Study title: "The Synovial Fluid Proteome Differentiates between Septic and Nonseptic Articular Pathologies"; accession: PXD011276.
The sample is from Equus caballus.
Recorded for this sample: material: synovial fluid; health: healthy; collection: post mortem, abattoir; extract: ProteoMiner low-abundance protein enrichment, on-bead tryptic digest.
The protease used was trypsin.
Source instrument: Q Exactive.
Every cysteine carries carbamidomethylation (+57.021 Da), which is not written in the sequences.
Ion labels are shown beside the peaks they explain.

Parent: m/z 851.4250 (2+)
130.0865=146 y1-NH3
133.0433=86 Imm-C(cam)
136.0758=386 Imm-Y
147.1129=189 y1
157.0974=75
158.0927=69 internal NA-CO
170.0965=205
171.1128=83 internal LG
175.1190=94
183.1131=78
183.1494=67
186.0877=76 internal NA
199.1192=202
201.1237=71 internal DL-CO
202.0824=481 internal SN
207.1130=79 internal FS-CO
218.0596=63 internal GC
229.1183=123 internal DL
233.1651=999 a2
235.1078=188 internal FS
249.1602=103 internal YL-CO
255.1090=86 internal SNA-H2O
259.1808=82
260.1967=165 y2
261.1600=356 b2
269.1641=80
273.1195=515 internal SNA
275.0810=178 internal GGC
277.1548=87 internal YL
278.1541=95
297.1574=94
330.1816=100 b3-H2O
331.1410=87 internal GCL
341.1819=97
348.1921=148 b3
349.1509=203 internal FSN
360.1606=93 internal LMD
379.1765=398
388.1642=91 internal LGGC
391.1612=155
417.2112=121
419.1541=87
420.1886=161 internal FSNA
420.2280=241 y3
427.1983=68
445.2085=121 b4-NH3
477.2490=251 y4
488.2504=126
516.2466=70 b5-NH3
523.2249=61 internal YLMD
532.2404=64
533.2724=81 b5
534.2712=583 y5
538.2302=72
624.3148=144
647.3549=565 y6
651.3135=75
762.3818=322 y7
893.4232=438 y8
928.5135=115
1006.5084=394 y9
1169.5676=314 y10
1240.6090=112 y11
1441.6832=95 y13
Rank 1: LFSNAYLMDLGGCLK (prob. 0.99)
Modified residues: only the fixed ones
Monoisotopic mass: 1700.8266 Da
Intensity explained: 78%
Backbone bonds with an ion: 13 of 14
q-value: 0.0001
Protein match: Aldehyde dehydrogenase 1A1 (ALDH1A1, P15437)
Protein's organism: Equus caballus
Neutral mass: 1700.835 Da
Order not fixed by the main ion series: L1-F2